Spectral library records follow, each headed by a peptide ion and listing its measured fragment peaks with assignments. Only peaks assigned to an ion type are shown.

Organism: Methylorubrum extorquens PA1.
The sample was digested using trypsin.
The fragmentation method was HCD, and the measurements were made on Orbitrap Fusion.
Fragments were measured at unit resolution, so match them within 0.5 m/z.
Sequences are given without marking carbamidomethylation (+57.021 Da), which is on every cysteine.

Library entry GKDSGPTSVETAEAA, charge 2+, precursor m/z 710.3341
161.07 999 y2
186.21 205 b2
284.16 132 b3-NH3
290.15 190 y3
361.22 98 y4
388.19 92 b4
462.18 137 y5
542.42 145 b6
625.40 183 b7-H2O
643.34 393 b7
644.31 88 b7 isotope
690.40 111 y7
712.43 119 b8-H2O
730.38 132 b8
829.49 292 b9
830.58 95 b9 isotope
940.55 89 b10-H2O
958.57 283 b10
959.69 126 b10 isotope
1041.60 132 b11-H2O
1059.63 198 b11
1060.46 122 b11 isotope
1130.64 307 b12
1131.57 131 b12 isotope
1241.66 119 b13-H2O
1259.68 317 b13
1260.72 125 b13 isotope
How sure: secure